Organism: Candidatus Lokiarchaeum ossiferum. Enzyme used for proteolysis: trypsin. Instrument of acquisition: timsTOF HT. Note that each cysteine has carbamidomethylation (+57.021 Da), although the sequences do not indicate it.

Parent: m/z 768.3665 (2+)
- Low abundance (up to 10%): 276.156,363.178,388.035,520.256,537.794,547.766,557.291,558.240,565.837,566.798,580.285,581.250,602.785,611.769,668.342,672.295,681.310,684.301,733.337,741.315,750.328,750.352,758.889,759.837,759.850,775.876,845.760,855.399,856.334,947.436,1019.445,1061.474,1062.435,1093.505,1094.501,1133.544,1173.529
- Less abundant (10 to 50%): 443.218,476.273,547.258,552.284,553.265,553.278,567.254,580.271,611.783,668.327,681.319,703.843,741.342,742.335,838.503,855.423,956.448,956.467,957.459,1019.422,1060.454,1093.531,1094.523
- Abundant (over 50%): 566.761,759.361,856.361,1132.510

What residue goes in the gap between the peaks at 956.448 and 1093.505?
gap=137.057; residue=histidine (H); residue mass=137.059

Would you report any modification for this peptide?
No modifications to list.

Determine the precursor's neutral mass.
1534.718 Da, which is the difference m/z − 1.00728 multiplied by 2.

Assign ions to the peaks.
- precursor-H2O²⁺, 759.361
- b9, 1060.454
- y11²⁺, 668.327
- y10²⁺, 611.783
- y8+i, 957.459
- y4, 476.273
- y9²⁺, 547.258
- y8, 956.448
- b4, 443.218
- b6, 681.319
- b5, 580.271
- y12²⁺, 703.843
- y2, 276.156
- y9+i, 1094.501
- y9, 1093.505
- precursor-NH3²⁺, 759.850
- y7, 855.399
- y10-H2O²⁺, 602.785
- b10, 1173.529

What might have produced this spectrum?
EALEHTYTDLSEK [firm]